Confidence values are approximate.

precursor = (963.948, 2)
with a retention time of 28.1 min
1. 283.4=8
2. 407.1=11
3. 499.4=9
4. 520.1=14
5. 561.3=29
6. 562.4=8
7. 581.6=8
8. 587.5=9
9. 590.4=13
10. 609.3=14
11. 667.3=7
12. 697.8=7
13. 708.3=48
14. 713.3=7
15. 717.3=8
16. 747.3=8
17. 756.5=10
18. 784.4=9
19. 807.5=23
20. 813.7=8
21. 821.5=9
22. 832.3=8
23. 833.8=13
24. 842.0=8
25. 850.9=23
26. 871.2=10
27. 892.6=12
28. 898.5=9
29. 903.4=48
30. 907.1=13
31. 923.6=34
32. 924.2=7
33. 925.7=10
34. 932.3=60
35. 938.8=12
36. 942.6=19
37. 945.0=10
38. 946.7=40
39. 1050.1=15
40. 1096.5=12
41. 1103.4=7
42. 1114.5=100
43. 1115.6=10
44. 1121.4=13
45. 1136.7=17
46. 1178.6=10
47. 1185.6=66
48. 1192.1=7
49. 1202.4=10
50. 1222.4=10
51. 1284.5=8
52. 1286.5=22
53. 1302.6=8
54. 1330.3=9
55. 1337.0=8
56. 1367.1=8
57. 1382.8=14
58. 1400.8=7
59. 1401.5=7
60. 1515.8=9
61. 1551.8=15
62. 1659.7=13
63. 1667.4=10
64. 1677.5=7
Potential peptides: {"ILDGQNTAFC(cam)VM(ox)GGAGSGR": "99%"}
Elemental formula: C78H127N25O28S2
Explained intensity: 41%
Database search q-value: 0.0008
Protein match: Kinesin-like protein, putative (Tb11.01.2530, Q383K3)
Protein's organism: Trypanosoma brucei
Measured neutral mass: 1925.881 Da
Order not shown by the fragments: D3-Q5, F9-C10, G13-A15, G16-R19
Peak identities:
1. 283.4=8 "?"
2. 407.1=11 "?"
3. 499.4=9 "?"
4. 520.1=14 "?"
5. 561.3=29 "y7"
6. 562.4=8 "y7 isotope"
7. 581.6=8 "?"
8. 587.5=9 "?"
9. 590.4=13 "?"
10. 609.3=14 "?"
11. 667.3=7 "?"
12. 697.8=7 "?"
13. 708.3=48 "y8"
14. 713.3=7 "?"
15. 717.3=8 "?"
16. 747.3=8 "?"
17. 756.5=10 "?"
18. 784.4=9 "y16-H2O^2+"
19. 807.5=23 "y9"
20. 813.7=8 "?"
21. 821.5=9 "?"
22. 832.3=8 "?"
23. 833.8=13 "?"
24. 842.0=8 "y17-H2O^2+"
25. 850.9=23 "y17^2+"
26. 871.2=10 "?"
27. 892.6=12 "?"
28. 898.5=9 "y18-H2O^2+"
29. 903.4=48 "?"
30. 907.1=13 "?"
31. 923.6=34 "?"
32. 924.2=7 "?"
33. 925.7=10 "?"
34. 932.3=60 "?"
35. 938.8=12 "?"
36. 942.6=19 "b9-H2O"
37. 945.0=10 "?"
38. 946.7=40 "?"
39. 1050.1=15 "?"
40. 1096.5=12 "y11-H2O"
41. 1103.4=7 "b10-NH3"
42. 1114.5=100 "y11"
43. 1115.6=10 "y11 isotope"
44. 1121.4=13 "?"
45. 1136.7=17 "?"
46. 1178.6=10 "?"
47. 1185.6=66 "y12"
48. 1192.1=7 "?"
49. 1202.4=10 "?"
50. 1222.4=10 "?"
51. 1284.5=8 "?"
52. 1286.5=22 "y13"
53. 1302.6=8 "?"
54. 1330.3=9 "?"
55. 1337.0=8 "?"
56. 1367.1=8 "?"
57. 1382.8=14 "?"
58. 1400.8=7 "y14"
59. 1401.5=7 "?"
60. 1515.8=9 "?"
61. 1551.8=15 "b15"
62. 1659.7=13 "?"
63. 1667.4=10 "?"
64. 1677.5=7 "?"

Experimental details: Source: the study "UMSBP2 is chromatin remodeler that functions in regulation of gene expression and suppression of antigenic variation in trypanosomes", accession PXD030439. Species of origin: Trypanosoma brucei. Peptides were produced with trypsin as the protease. Instrument: LTQ Orbitrap (fragmentation by CID). The fragment scans are low resolution (about ±0.5 m/z).